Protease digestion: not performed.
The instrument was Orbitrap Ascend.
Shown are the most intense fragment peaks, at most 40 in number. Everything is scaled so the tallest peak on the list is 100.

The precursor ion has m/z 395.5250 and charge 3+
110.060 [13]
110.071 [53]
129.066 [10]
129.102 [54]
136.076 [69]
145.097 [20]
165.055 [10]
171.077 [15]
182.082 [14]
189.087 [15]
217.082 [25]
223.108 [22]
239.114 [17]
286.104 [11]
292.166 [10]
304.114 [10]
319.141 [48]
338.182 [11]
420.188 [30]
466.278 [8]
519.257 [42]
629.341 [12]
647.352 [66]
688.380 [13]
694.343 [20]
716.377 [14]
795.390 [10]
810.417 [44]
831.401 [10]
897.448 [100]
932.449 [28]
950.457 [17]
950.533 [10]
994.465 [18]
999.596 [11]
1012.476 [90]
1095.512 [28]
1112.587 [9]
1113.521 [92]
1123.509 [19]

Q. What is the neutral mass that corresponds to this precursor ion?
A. Take the m/z, subtract 1.00728, multiply what remains by 3, and you get 1183.553 Da.

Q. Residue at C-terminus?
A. Tyrosine, Y.

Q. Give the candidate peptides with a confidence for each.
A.
  ATDSYKVTHY, probability 99%

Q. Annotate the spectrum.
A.
- y_1, 182.082
- y_2, 319.141
- y_3, 420.188
- y_4, 519.257
- y_5, 647.352
- y_6, 810.417
- y_7, 897.448
- y_8, 1012.476
- y_9, 1113.521
- y_5-H2O, 629.341
- y_8-H2O, 994.465
- y_9-H2O, 1095.512
- a_2, 145.097
- int. TD-CO, 189.087
- int. TD, 217.082
- int. TH, 239.114
- int. TDS-H2O, 286.104
- int. YK, 292.166
- int. TDS, 304.114
- int. VTH, 338.182
- int. KVTH, 466.278
- H immonium, 110.071
- Y immonium, 136.076

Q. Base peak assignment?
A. m/z 897.448 = y_7; the last 7 residues (SYKVTHY), charge 1+.

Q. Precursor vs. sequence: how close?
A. m/z (calc) = 395.5243; error = +1.9 ppm.